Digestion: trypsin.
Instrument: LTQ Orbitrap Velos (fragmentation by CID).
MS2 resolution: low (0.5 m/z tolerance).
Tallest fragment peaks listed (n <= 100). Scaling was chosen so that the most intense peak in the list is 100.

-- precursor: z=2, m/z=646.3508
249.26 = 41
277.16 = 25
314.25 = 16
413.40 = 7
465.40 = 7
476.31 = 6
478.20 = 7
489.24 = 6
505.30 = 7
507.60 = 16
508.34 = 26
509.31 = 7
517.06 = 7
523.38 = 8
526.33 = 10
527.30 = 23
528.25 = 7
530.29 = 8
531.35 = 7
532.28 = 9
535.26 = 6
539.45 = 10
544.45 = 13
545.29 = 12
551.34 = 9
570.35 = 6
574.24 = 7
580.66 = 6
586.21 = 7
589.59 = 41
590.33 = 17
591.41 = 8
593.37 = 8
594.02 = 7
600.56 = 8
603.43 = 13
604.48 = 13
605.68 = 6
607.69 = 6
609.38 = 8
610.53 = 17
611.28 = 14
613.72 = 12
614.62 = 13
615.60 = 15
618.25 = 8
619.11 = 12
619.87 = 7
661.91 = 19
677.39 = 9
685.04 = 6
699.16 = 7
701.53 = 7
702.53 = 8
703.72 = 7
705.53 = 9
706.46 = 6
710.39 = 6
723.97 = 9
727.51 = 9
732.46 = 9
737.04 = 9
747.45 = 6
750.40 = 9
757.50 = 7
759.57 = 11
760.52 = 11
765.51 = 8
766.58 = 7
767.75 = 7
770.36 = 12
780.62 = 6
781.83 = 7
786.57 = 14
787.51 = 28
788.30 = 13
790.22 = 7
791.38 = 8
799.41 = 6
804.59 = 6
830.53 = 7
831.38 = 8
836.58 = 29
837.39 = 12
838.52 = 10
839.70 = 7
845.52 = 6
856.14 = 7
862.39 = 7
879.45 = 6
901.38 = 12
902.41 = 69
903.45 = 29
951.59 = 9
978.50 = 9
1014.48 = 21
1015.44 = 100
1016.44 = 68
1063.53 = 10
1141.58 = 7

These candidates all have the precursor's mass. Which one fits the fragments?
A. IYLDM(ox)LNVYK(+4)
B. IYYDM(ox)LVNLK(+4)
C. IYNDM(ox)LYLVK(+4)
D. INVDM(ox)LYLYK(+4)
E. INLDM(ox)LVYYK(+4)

Candidate A: IYLDM(ox)LNVYK(+4). b and y ions that find a matching peak: 14 for A, 8 for B, 9 for C, 7 for D and 8 for E.

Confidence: 99%
Peak identities:
- y2, 314.25
- y3, 413.40
- y4, 527.30
- y6, 787.51
- y7, 902.41
- y8, 1015.44
- y8^2, 508.34
- y9^2, 589.59
- b2, 277.16
- b4, 505.30
- b6, 765.51
- b7, 879.45
- b8, 978.50
- b9, 1141.58
- y6-NH3, 770.36
- b6-H2O, 747.45
- b7-NH3, 862.39
- a2, 249.26
- y4 iso1, 528.25
- y7 iso1, 903.45
- y8 iso1, 1016.44